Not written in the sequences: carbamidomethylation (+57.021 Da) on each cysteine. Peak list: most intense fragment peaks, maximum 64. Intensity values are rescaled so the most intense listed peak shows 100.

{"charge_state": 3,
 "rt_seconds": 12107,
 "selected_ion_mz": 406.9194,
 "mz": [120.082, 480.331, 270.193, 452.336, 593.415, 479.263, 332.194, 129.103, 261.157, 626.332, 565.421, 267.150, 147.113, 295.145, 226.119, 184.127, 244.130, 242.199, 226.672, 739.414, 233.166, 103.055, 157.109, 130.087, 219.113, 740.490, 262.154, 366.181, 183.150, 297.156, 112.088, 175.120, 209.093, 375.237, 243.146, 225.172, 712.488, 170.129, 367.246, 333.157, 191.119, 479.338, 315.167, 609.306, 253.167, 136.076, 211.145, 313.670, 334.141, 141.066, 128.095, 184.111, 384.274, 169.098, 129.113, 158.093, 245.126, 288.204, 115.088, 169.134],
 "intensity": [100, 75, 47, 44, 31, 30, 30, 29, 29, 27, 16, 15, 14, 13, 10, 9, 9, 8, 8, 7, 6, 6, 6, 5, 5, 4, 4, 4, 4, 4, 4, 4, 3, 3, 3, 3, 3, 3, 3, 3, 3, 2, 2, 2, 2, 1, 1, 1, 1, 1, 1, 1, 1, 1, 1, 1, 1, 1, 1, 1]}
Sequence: RIPILFFANK
Match probability: 99%
Modified residues: none
Chemical formula: C60H95N15O12
Mass error: +6.5 ppm
Intensity explained: 89%
From protein: ADP-ribosylation factor-like protein 6 (ARL6, Q9H0F7)
Order not fixed by the main ion series: R1-I2
Peak labels: [(112.088, "imm R-NH3"), (120.082, "imm F"), (129.103, "y1-H2O"), (129.113, "a1"), (130.087, "y1-NH3"), (147.113, "y1"), (175.120, "b3-H2O(2+)"), (183.150, "int. IP-CO"), (184.127, "b3(2+)"), (191.119, "int. FA-CO"), (211.145, "int. IP"), (219.113, "int. FA"), (242.199, "a2"), (243.146, "y2-H2O"), (244.130, "y2-NH3"), (253.167, "b2-NH3"), (261.157, "y2"), (267.150, "int. FF-CO"), (270.193, "b2"), (288.204, "b5-H2O(2+)"), (295.145, "int. FF"), (313.670, "y5(2+)"), (315.167, "y3-NH3"), (332.194, "y3"), (333.157, "int. FAN"), (366.181, "int. FFA"), (367.246, "b3"), (452.336, "a4"), (479.263, "y4"), (480.331, "b4"), (565.421, "a5"), (593.415, "b5"), (609.306, "y5-NH3"), (626.332, "y5"), (712.488, "a6"), (739.414, "y6"), (740.490, "b6")]

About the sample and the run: The sample analysed here came from Homo sapiens. The sample: material: cell line; strain: TYKNU. Digest: trypsin. The peptide ions were fragmented by HCD.